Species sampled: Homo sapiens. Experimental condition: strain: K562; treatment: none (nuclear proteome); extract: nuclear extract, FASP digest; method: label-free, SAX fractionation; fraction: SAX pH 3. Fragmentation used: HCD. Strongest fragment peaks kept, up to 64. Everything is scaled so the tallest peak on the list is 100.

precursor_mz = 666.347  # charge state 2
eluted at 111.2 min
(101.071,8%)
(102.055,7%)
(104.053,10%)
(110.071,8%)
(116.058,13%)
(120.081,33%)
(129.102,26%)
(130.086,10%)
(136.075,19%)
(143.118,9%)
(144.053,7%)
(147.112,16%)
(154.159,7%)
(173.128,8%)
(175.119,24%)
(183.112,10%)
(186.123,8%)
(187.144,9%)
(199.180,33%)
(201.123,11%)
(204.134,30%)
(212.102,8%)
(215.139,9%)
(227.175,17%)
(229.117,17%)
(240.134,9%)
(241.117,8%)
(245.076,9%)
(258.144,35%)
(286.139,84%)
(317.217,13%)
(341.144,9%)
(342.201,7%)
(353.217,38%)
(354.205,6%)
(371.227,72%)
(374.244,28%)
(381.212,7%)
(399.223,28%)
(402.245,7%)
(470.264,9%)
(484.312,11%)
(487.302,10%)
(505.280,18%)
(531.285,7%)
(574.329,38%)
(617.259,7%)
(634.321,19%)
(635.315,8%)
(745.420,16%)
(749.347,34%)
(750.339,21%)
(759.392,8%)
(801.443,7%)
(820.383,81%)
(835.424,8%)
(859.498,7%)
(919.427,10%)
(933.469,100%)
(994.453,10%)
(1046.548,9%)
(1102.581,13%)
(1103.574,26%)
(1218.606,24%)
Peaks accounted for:
ion	m/z
y1 +K	147.112
y2 +G	204.134
y3 +L	317.217
y5 +MG	505.280
y6 +E	634.321
y7 +D	749.347
y8 +A	820.383
y9 +L	933.469
y10 +I	1046.548
y11 +G	1103.574
y12 +N[Deamidated]	1218.606
b2 +LN[Deamidated]	229.117
b3 +G	286.139
b4 +I	399.223
y1-H2O	129.102
y1-NH3	130.086
y2-H2O	186.123
b4-H2O	381.212
a2	201.123
a3	258.144
a4	371.227
int IL-CO	199.180
int IL	227.175
int DE	245.076
immonium E	102.055
immonium M	104.053
Likeliest peptide: LN[Deamidated]GILADEMGLGK
Reliability: possible, 50%
Also possible: IN[Deamidated]GILADEMGLGK, possible, 50%
The sequence fits with Ile and with Leu.
Measured neutral mass: 1330.679 Da